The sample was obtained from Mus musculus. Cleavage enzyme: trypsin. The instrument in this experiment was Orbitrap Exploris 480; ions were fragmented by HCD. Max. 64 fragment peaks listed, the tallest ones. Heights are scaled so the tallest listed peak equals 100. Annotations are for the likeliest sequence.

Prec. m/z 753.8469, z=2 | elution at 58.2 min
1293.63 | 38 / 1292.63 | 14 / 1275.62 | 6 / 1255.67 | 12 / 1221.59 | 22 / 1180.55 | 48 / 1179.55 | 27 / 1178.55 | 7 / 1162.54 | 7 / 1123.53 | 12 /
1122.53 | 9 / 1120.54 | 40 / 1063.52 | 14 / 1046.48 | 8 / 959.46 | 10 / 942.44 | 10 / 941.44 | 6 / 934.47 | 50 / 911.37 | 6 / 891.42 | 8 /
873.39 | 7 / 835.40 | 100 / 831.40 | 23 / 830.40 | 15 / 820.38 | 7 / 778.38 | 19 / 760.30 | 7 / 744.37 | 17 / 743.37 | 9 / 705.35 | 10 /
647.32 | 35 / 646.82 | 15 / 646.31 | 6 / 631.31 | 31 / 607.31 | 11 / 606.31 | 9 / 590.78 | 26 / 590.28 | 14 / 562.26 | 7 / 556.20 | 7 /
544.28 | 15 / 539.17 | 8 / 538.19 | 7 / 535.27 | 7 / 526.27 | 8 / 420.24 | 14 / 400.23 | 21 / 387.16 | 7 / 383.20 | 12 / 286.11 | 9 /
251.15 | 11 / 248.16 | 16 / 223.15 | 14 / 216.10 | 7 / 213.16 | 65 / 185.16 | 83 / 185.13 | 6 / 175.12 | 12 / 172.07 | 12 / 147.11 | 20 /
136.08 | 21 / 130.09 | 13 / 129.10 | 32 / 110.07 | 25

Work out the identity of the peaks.
172.07  b2+
175.12  y1+
286.11  b3+
383.20  y4-NH3+
387.16  b4+
400.23  y4+
526.27  y6-H2O+
544.28  y6+
556.20  b6-NH3+
631.31  y7+
778.38  y8+
835.40  y9+
934.47  y10+
1063.52  y11+
1120.54  y12+
1221.59  y13+

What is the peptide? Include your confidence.
NGNTGEVGFSGSPGAR (confidence 99%)
Apparently also in the isolation window: IVIGYQSHADTATK (2+, m/z 752.39): y1+ 147.11, b2+ 213.16, y2+ 248.16, y4+ 420.24, y5+ 535.27, y6+ 606.31, y8+ 830.40, y11+ 1178.55